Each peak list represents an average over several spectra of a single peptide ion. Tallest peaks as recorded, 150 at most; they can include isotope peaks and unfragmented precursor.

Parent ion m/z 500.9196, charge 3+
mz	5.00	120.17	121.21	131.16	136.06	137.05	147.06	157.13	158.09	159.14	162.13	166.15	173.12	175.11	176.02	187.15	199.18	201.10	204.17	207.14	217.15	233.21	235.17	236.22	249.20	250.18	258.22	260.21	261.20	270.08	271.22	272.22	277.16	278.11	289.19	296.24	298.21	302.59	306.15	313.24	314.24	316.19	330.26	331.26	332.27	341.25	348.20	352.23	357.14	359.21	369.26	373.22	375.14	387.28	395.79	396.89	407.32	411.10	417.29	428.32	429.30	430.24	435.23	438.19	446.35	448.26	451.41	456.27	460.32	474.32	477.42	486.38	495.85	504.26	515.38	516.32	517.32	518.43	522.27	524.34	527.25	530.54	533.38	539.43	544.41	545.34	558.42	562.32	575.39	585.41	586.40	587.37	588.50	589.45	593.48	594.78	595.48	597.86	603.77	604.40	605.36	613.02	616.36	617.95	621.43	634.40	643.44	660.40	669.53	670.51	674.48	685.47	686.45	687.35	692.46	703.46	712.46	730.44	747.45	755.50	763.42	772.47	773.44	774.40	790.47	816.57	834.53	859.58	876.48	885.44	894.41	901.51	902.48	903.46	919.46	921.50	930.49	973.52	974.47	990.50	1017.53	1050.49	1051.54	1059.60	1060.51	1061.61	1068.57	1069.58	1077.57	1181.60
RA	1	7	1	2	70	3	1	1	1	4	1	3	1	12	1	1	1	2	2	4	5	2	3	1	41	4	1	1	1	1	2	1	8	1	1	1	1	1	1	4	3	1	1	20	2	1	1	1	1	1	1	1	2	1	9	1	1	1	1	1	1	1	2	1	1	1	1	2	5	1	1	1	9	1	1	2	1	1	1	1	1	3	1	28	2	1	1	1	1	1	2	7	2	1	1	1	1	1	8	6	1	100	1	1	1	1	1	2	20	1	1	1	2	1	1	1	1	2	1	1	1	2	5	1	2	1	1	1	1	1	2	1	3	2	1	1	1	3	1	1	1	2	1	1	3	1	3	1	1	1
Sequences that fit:
1. YLFSAESVASDRR (0.99)
Formula: C65H101N19O22 | Theoretical neutral mass: 1499.7369 Da | Intensity explained: 74% | Bond coverage: 9 of 12 | Residues the ladder does not order: S7-V8, A9-D11
Assigned peaks: 120.17 is Imm-F; 136.06 is Imm-Y; 166.15 is y2++; 175.11 is y1+; 249.20 is a2+; 277.16 is b2+; 313.24 is y2-H2O+; 331.26 is y2+; 395.79 is y7++; 460.32 is y8++; 495.85 is y9++; 516.32 is y4-NH3+; 517.32 is y4-NH3+ 13C; 539.43 is y10++; 587.37 is y5-NH3+; 588.50 is y5-NH3+ 13C; 603.77 is y11-H2O++; 604.40 is y5+; 605.36 is y5+ 13C; 613.02 is y11++; 660.40 is y12-H2O++; 669.53 is y12++; 686.45 is y6-NH3+; 687.35 is y6-NH3+ 13C; 773.44 is y7-NH3+; 774.40 is y7-NH3+ 13C; 902.48 is y8-NH3+; 903.46 is y8-NH3+ 13C; 973.52 is y9-NH3+; 974.47 is y9-NH3+ 13C; 1060.51 is y10-NH3+; 1061.61 is y10-NH3+ 13C

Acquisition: The specimen is from Zea mays. Fragmentation method: HCD. Fragments were measured at unit resolution, so match them within 0.5 m/z.